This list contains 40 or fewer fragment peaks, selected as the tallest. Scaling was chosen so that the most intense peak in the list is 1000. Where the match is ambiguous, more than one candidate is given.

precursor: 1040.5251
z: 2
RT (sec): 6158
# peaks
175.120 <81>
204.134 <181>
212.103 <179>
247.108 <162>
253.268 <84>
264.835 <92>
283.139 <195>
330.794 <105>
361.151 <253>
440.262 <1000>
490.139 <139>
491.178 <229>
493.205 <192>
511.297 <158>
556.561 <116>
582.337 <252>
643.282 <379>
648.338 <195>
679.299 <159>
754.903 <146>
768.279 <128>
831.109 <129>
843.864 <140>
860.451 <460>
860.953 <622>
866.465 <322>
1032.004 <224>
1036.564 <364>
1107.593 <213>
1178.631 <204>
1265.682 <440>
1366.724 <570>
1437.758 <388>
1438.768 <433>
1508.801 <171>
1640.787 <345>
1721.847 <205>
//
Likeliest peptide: [Formyl]-FANPNAATSAAGIHFAAPPAR (75%)
Measured neutral mass: 2079.036 Da
Labelled peaks:
175.120,y1
440.262,y4
511.297,y5
582.337,y6
866.465,y8
1036.564,y10
1178.631,y12
1265.682,y13
1366.724,y14
1437.758,y15
1508.801,y16
754.903,y16++
860.451,y18++
247.108,b2
361.151,b3
643.282,b6
1640.787,b17
1032.004,parent-NH3++
212.103,internal-NP
283.139,internal-ANP
860.953,y18++ M+1
1438.768,y15 M+1

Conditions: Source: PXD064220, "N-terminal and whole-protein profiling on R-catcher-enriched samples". Sample conditions: organism: Homo sapiens; material: cell line lysate, R-catcher-enriched proteins; treatment: R-catcher pull-down (N-terminal arginylation binder); extract: whole-protein tryptic digest, high-pH RPLC fractionated; fraction: high-pH fraction 02. Digestion enzyme: trypsin. Data were collected with HCD fragmentation on Q Exactive.